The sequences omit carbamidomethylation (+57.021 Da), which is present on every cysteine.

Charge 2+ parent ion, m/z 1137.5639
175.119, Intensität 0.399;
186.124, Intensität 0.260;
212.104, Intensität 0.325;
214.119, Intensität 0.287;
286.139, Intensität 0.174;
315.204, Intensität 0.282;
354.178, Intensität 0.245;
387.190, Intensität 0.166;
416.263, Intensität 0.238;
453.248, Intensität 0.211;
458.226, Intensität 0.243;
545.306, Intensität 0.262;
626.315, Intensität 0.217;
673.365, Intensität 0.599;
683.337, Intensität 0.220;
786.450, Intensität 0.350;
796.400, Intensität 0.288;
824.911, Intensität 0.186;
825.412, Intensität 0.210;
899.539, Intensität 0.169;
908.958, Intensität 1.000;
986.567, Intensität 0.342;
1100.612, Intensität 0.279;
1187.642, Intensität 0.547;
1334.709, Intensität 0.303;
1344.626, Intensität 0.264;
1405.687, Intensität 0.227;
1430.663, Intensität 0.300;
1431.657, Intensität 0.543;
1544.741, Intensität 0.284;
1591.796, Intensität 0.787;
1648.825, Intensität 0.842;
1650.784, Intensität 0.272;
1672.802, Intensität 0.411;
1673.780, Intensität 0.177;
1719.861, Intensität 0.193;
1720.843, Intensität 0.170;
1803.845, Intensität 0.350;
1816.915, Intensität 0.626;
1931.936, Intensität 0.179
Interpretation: ATGIDPAGPCFSNSLIQEQIR (99%)
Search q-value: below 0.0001
Order taken from the database: A1-I4, P9-C10, Q19-I20
Annotated peaks: y16²⁺ 908.958; y14 1648.825; y13 1591.796; y16 1816.915; y5 673.365; y10 1187.642; y1 175.119; y6 786.450; y8 986.567; b3-H2O 212.104; y11 1334.709; y13²⁺ 796.400; y9 1100.612; y4 545.306; b5 458.226; y3 416.263; b8 683.337; b7 626.315; y14²⁺ iso1 825.412; y15 1719.861; y14²⁺ 824.911; y17 1931.936; int GID 286.139; y7 899.539; int TGID 387.190

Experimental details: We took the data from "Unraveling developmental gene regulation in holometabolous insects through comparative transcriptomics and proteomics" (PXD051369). Sample: Bombyx mori. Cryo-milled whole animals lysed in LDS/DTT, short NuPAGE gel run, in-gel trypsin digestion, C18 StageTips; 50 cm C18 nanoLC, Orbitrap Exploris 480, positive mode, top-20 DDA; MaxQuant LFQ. Recorded for this sample: material: whole animal; time: pupa, day 3 post-pupation; stage: pupa. Digestion of the proteins employed trypsin. The mass spectrometer used was Orbitrap Exploris 480, with HCD as the fragmentation method.